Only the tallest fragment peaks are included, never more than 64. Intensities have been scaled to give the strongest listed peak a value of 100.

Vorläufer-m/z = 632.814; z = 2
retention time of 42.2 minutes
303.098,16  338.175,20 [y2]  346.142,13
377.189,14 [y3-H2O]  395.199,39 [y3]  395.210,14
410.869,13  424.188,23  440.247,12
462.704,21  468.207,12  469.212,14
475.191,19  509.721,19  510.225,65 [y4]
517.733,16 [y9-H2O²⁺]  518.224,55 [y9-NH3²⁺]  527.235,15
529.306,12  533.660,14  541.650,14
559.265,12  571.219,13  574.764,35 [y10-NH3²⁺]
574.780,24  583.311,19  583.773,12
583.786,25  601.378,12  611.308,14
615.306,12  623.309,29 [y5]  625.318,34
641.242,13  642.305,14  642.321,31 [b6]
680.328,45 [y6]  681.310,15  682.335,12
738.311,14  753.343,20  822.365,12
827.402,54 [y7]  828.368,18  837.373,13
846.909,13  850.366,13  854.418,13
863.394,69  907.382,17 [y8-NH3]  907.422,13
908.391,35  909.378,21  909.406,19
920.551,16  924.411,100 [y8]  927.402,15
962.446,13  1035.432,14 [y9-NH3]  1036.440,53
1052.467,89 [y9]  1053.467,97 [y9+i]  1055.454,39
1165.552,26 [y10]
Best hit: VLQD(-18.01)FGLDGYR
How sure: 90%
Modified residues: dehydration on D4
Chemical formula: C58H85N15O17
Matched intensity: 46%
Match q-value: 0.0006

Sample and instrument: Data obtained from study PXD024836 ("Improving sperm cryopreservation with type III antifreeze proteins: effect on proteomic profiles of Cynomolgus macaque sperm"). The sample: organism: Macaca fascicularis; material: sperm. The peptides come from proteins digested with trypsin. Recorded on timsTOF Pro.